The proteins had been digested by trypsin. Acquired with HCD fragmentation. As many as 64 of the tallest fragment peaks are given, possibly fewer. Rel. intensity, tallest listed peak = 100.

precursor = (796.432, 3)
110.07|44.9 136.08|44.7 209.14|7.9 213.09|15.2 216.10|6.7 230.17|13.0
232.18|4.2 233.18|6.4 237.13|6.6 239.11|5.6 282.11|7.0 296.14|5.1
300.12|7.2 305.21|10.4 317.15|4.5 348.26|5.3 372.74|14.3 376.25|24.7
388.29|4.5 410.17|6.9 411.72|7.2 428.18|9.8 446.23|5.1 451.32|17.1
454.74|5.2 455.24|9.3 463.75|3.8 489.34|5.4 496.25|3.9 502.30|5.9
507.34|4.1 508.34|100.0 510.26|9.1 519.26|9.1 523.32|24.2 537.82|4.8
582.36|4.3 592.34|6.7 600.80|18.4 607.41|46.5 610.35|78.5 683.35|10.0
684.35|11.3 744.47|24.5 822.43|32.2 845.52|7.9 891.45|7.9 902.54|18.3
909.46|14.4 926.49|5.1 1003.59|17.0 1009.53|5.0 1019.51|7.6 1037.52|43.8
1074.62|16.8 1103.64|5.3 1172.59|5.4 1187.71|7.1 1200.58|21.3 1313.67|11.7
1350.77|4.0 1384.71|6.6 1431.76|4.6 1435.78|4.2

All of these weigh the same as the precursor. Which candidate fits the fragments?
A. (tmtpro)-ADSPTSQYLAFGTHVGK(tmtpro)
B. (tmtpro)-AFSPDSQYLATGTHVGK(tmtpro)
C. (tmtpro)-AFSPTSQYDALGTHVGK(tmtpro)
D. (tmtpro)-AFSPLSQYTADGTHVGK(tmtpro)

B; (tmtpro)-AFSPDSQYLATGTHVGK(tmtpro). b and y ions matched to peaks: 8 for A, 22 for B, 10 for C and 10 for D.

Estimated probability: 99%
Peak assignments:
  451.32 y1
  508.34 y2
  607.41 y3
  744.47 y4
  372.74 y4²⁺
  845.52 y5
  902.54 y6
  1003.59 y7
  502.30 y7²⁺
  1074.62 y8
  537.82 y8²⁺
  1187.71 y9
  1350.77 y10
  376.25 b1
  523.32 b2
  610.35 b3
  822.43 b5
  909.46 b6
  1037.52 b7
  1200.58 b8
  1313.67 b9
  1384.71 b10
  592.34 b3-H2O
  891.45 b6-H2O
  1019.51 b7-H2O
  348.26 a1
  582.36 a3
  1009.53 a7
  1172.59 a8
  209.14 internal-HV-CO
  213.09 internal-PD
  216.10 internal-SQ
  237.13 internal-HV
  239.11 internal-TH
  282.11 internal-SPD-H2O
  296.14 internal-GTH
  300.12 internal-SPD
  428.18 internal-PDSQ
  110.07 immonium H
  136.08 immonium Y
  305.21 tag ion